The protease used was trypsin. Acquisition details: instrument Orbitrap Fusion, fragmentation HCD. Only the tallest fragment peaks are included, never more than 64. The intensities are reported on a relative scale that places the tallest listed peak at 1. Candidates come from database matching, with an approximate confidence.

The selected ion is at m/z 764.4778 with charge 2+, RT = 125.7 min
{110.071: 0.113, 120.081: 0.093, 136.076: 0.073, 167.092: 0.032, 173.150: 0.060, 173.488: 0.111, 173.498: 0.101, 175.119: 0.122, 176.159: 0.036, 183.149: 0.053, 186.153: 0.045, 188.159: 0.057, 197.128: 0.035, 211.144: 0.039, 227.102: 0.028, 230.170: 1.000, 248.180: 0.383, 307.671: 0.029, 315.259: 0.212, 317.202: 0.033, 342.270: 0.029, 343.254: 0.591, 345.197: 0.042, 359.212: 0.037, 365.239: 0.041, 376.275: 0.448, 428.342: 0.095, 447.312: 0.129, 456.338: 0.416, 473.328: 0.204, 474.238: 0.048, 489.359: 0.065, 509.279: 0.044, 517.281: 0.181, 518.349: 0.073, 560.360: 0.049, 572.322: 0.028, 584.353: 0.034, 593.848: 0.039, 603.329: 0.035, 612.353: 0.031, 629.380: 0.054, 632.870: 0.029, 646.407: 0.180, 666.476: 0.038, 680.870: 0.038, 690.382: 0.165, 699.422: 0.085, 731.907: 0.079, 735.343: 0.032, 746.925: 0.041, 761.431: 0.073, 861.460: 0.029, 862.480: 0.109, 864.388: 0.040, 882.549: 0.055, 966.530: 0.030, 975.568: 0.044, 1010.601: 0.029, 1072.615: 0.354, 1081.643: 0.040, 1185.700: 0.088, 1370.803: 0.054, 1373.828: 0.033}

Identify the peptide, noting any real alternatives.
(tmt)-LLPLTDQAAK(tmt) (99%)

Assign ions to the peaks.
tag ion: 230.170
b1: 343.254
y1: 376.275
b2: 456.338
y8: 1072.615
a1: 315.259
y4: 646.407
y2: 447.312
y6: 862.480
a2: 428.342
y9: 1185.700
y3: 518.349
y5: 761.431
b6: 882.549
y4-17: 629.380
int. LP-28: 183.149
y7: 975.568
b8: 1081.643
int. LP: 211.144
b4: 666.476
y9-18^2+: 584.353
b7: 1010.601

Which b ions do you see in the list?
b1, b2, b4, b6, b7 and b8.

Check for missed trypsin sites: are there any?
None were missed.

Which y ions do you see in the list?
y1, y2, y3, y4, y5, y6, y7, y8 and y9.